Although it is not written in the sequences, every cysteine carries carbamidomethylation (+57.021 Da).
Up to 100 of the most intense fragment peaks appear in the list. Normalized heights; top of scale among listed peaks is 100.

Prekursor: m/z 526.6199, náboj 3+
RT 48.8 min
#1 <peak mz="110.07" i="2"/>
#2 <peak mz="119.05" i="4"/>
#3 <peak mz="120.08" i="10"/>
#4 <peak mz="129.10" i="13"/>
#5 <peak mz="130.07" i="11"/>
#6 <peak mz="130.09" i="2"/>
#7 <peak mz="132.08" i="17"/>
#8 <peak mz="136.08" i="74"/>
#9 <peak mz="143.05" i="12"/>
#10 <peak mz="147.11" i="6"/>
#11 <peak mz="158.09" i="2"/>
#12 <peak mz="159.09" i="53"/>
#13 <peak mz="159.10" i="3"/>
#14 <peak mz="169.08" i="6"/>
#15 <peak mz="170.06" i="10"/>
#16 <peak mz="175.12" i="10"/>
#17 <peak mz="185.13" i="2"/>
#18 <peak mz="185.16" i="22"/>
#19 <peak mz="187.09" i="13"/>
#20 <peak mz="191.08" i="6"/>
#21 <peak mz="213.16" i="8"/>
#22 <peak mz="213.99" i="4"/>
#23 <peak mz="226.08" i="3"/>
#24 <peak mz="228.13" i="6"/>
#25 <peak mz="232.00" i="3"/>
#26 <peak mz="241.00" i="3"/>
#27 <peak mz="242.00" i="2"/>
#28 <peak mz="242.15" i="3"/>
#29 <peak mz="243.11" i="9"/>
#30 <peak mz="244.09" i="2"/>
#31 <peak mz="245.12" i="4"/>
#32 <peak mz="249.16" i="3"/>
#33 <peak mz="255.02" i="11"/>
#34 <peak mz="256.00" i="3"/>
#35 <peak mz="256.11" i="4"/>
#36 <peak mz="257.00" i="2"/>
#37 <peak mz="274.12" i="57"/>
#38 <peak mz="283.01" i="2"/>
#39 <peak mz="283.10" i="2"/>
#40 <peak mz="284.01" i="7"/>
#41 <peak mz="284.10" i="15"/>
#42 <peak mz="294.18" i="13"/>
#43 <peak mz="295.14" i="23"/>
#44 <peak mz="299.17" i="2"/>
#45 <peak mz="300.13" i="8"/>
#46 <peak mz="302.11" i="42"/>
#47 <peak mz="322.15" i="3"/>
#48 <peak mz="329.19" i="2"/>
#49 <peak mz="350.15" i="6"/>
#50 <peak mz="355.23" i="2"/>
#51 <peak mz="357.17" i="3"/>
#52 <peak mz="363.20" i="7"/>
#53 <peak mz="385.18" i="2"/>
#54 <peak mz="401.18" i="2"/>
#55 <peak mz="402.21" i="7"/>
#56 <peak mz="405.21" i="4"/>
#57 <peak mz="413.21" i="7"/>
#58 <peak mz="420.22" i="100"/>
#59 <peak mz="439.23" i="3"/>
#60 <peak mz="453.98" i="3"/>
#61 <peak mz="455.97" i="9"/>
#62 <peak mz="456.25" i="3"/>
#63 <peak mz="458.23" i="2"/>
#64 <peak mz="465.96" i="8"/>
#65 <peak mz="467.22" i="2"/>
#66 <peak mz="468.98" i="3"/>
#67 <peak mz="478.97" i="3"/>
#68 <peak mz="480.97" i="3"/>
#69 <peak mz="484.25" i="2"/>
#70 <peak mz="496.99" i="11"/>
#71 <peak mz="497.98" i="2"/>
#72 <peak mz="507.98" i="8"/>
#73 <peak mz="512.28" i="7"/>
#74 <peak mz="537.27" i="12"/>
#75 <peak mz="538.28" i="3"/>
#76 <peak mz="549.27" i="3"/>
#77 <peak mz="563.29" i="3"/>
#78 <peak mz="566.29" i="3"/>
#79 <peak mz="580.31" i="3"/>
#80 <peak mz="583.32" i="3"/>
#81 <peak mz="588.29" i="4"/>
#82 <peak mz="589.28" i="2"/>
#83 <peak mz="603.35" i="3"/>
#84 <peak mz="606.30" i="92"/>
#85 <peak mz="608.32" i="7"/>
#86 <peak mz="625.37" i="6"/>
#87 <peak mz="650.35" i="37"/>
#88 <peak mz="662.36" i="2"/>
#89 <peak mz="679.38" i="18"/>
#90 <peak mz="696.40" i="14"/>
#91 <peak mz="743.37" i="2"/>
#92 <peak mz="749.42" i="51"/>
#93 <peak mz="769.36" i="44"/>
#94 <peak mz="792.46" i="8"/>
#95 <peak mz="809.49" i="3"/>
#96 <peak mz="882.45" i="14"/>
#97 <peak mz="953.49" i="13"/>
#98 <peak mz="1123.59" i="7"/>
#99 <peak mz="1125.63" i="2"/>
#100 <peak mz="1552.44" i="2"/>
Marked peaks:
mz,ion
420.22,y4
606.30,y5
136.08,immonium Y
159.09,immonium W
769.36,y6
295.14,y5-NH3 2+
185.16,a2
679.38,b7-NH3
696.40,b7
882.45,y7
953.49,y8
175.12,y1
243.11,internal NQ
300.13,internal NQG
213.16,b2
792.46,b8-NH3
512.28,b5
363.20,y3
1123.59,y10
413.21,internal INQG
402.21,y4-H2O
625.37,b6
228.13,internal IN
350.15,internal YW
588.29,y5-H2O
245.12,y2-NH3
322.15,internal YW-CO
809.49,b8
242.15,internal GLA
589.28,y5-NH3
355.23,internal GLAL
299.17,internal QGL
158.09,y1-NH3
185.13,internal LA
385.18,y6 2+
Proposed peptide: VINQGLALYWGTSR, 99%
Molecular formula: C72H112N20O20 | Calculated monoisotopic mass: 1576.8362 Da | Intensity explained: 54% | Bond coverage: 10 of 13 | Protein: Voltage-gated potassium channel subunit beta-3 (KCNAB3, O43448) | Species: Homo sapiens

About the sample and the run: The sample was obtained from Homo sapiens. MS2 fragmentation method: HCD.